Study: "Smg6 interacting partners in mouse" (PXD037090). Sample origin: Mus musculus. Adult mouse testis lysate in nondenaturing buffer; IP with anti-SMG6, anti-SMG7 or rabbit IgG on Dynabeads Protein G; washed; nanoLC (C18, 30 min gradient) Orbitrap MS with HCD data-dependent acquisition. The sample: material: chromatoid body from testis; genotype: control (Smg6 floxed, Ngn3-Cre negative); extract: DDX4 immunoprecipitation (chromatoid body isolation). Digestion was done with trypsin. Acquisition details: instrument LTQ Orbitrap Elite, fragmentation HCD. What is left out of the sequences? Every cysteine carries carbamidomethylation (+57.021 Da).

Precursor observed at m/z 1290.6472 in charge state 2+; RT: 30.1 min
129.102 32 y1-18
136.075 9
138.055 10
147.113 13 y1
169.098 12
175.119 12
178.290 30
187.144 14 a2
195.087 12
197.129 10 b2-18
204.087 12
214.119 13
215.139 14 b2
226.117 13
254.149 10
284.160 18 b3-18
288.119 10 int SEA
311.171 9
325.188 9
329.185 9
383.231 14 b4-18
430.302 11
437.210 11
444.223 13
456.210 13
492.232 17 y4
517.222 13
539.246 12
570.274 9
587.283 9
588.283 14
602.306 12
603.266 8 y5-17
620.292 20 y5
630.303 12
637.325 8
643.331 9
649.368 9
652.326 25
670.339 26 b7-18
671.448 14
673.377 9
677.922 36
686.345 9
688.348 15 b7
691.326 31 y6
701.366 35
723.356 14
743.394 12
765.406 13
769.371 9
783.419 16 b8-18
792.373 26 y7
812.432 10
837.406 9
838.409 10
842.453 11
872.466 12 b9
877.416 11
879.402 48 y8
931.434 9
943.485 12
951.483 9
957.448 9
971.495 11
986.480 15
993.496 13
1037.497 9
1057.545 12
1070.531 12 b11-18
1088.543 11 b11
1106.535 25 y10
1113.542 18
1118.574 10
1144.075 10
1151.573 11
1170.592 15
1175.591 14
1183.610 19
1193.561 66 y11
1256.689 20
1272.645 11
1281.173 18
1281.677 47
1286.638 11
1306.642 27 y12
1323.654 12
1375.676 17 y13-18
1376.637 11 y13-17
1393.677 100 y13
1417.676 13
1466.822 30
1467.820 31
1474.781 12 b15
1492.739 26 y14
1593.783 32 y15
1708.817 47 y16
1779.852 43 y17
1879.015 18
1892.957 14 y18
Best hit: TLSVSEALADTVSLSNLSTAQDTEK
Reliability: 99%
Lower-ranked matches: none found
Theoretical neutral mass: 2579.2814 Da | Mass error: -0.6 ppm | Explained intensity: 45% | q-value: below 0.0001 | Source protein: Tudor domain-containing protein 6 (Tdrd6, P61407) | Protein positions: 722-746 | Organism: Mus musculus | Stretches of unproven order: T1-L2, S3-A7, N16-L17, D22-E24